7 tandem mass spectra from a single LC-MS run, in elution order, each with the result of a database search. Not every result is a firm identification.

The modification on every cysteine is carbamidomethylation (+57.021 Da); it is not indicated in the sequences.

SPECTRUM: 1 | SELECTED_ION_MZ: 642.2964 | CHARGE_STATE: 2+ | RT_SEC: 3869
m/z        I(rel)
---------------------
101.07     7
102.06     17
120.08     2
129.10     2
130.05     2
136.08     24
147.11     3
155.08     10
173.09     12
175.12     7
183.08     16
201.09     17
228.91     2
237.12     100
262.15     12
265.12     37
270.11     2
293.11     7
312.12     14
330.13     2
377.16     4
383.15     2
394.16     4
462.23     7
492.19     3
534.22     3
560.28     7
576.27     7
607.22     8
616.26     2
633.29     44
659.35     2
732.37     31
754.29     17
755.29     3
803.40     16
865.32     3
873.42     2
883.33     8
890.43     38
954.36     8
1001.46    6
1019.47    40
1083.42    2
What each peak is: nothing assigned
Leading candidate: unknown

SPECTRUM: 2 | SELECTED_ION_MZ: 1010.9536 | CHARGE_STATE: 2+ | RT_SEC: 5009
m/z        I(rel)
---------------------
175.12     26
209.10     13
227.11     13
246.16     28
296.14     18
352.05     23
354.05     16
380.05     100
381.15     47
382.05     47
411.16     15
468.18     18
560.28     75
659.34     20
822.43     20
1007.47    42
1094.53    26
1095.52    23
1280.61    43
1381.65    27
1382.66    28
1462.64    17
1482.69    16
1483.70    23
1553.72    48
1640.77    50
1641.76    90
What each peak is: nothing assigned
Leading candidate: no peptide assigned

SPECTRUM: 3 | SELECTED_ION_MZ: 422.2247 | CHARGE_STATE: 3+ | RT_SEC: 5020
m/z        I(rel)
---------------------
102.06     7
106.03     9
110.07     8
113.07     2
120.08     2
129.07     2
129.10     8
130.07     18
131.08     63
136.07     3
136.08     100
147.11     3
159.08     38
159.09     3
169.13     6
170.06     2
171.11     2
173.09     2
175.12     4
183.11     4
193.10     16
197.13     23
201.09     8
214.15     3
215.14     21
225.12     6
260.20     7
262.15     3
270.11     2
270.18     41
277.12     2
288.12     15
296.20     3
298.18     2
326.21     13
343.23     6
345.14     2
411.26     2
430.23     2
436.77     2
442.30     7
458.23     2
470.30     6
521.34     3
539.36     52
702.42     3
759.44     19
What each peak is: nothing assigned
Leading candidate: unassigned

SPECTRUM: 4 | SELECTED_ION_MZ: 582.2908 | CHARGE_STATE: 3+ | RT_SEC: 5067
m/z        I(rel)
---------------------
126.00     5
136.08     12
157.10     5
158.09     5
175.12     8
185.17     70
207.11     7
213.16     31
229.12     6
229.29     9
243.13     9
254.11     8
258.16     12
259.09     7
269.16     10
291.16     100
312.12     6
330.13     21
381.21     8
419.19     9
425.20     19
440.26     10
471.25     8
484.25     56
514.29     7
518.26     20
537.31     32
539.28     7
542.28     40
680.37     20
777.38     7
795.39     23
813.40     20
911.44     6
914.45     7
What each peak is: nothing assigned
Leading candidate: unidentified

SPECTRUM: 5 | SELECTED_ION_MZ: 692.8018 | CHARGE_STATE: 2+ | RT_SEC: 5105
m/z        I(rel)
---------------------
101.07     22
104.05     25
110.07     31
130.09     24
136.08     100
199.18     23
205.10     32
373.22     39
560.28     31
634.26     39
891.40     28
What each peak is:
634.26 y(5)
891.40 y(8)
205.10 b(2)
104.05 Imm-M
Leading candidate: GFMASSGIPDCSR (90%)
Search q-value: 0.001; Protein match: Large subunit GTPase 1 homolog (C53H9.2, O01826); Organism: Caenorhabditis elegans

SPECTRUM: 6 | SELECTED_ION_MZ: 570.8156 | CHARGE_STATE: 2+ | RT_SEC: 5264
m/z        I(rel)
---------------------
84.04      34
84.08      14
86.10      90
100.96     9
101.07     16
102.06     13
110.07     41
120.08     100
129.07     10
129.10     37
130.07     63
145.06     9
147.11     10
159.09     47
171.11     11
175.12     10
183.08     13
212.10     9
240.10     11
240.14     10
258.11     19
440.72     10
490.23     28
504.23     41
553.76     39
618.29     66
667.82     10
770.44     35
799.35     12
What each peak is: nothing assigned
Leading candidate: unassigned

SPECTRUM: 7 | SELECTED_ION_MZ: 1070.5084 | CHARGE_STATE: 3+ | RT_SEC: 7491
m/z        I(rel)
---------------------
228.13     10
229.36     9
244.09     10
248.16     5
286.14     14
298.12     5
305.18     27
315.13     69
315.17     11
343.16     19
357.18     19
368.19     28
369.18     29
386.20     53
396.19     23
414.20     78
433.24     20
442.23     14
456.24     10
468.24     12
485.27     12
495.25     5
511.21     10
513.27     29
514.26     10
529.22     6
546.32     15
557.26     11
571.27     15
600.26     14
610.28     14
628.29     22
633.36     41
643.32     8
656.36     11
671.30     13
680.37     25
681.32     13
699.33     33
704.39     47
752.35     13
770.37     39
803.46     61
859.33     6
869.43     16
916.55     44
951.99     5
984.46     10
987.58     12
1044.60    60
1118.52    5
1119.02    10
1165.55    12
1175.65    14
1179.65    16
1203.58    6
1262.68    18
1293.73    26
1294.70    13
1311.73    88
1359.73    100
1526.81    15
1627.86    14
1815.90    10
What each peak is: nothing assigned
Leading candidate: no confident match

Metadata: Sample: Caenorhabditis elegans. Sample conditions: material: whole animals, neuronal proteins labelled by TurboID; genotype: pkc-1(nj3) loss of function; pan-neuronal TurboID; time: young adult; extract: streptavidin-enriched proteins, total peptides. enzyme=trypsin. For these measurements the instrument was Q Exactive HF and fragmentation was done by HCD.